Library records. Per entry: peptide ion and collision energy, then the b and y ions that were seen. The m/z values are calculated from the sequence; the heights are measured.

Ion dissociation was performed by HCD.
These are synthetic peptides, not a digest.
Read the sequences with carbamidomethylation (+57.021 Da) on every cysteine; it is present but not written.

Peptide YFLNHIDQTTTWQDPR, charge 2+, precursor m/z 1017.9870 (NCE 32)
175.119 5 y1
272.172 100 y2
311.139 7 b2
424.223 2 b3
515.257 2 y4
675.325 8 b5
701.337 2 y5
749.358 3 y12^2
788.409 5 b6
802.384 2 y6
806.379 2 y13^2
862.921 1 y14^2
903.436 6 b7
1004.480 3 y8
1031.495 2 b8
1132.542 5 b9
1247.565 11 y10
1360.649 6 y11
1497.708 2 y12
1763.802 6 b14

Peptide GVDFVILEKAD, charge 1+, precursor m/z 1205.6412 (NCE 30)
272.124 38 b3
333.177 30 y3
419.193 74 b4
462.219 24 y4
518.261 100 b5
575.304 39 y5
631.345 67 b6
688.388 23 y6
744.429 23 b7
873.472 18 b8
1072.604 47 b10

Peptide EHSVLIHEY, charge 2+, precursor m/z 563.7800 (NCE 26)
182.081 23 y1
267.109 100 b2
311.124 11 y2
340.192 6 b6^2
354.141 13 b3
408.722 9 b7^2
448.183 63 y3
453.209 6 b4
473.243 9 b8^2
499.259 5 y8^2
561.267 18 y4
566.293 17 b5
674.351 24 y5
679.377 31 b6
773.419 11 y6
816.436 3 b7
860.451 30 y7

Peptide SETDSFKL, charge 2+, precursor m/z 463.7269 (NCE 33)
132.102 16 y1
217.082 100 b2
260.197 57 y2
318.130 5 b3
398.180 2 b7^2
407.265 14 y3
494.297 30 y4
520.189 1 b5
609.324 22 y5
710.372 71 y6
795.352 2 b7
839.415 4 y7

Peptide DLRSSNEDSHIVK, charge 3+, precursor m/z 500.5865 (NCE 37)
147.113 81 y1
229.118 11 b2
246.181 42 y2
248.666 24 y4^2
292.182 38 y5^2
349.695 4 y6^2
359.265 33 y3
385.219 24 b3
472.251 14 b4
496.324 20 y4
559.283 58 b5
571.247 34 b10^2
583.356 46 y5
636.321 4 y11^2
673.326 100 b6
698.383 34 y6
802.369 31 b7
827.426 11 y7
917.396 59 b8
1004.428 68 b9
1141.487 6 b10

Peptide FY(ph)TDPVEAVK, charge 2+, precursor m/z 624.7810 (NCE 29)
147.113 24 y1
246.181 12 y2
317.218 20 y3
391.105 88 b2
446.261 14 y4
492.153 16 b3
545.329 2 y5
607.180 38 b4
642.382 97 y6
704.233 5 b5
757.409 30 y7
803.301 10 b6
858.457 100 y8
932.344 9 b7
1003.381 13 b8
1101.486 34 y9
1102.449 10 b9

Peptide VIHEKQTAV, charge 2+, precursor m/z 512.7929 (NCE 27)
118.086 4 y1
189.123 9 y2
213.160 8 b2
350.219 14 b3
406.717 100 y7^2
418.735 12 b7^2
454.253 30 b8^2
463.259 17 y8^2
479.261 4 b4
546.325 8 y5
675.367 15 y6
735.415 7 b6
812.426 33 y7
836.462 9 b7

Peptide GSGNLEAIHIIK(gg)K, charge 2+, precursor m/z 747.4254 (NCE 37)
145.061 21 b2
147.113 36 y1
316.125 31 b4
389.251 100 y2
429.209 21 b5
502.335 79 y3
615.419 39 y4
629.289 9 b7
675.399 8 y11^2
752.478 81 y5
865.562 28 y6
879.432 27 b9
936.599 38 y7
992.516 24 b10
1065.641 39 y8
1105.600 8 b11
1178.726 11 y9